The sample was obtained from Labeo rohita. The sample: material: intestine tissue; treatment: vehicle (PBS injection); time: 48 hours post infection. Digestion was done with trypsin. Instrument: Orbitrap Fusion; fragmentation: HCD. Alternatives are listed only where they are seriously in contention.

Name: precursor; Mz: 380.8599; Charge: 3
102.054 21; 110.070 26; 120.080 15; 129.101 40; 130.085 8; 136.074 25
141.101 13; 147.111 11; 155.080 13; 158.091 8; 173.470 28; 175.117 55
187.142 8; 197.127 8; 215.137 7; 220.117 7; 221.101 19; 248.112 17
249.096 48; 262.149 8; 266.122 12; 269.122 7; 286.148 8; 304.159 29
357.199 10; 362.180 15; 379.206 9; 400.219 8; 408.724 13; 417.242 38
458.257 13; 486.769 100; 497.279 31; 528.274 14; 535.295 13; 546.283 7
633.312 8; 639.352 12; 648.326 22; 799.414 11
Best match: QHLESELER, 99%
Modified residues: none; Elemental formula: C47H77N15O18; Error: +0.7 ppm; Matched intensity: 42%; Bonds covered: 7 of 8; Source protein: Kinectin-like isoform X2 (ROHU_037299, A0A498LSE6); Location: 1040-1048; Measured neutral mass: 1139.558 Da; Stretches of unproven order: Q1-H2
Annotated peaks: 102.05 imm(E) | 110.07 imm(H) | 158.09 y1-NH3 | 175.12 y1 | 248.11 b2-H2O | 249.10 b2-NH3 | 266.12 b2 | 286.15 y2-H2O | 304.16 y2 | 362.18 b3-NH3 | 379.21 b3 | 400.22 y3-NH3 | 417.24 y3 | 528.27 y4-H2O | 546.28 y4 | 633.31 y5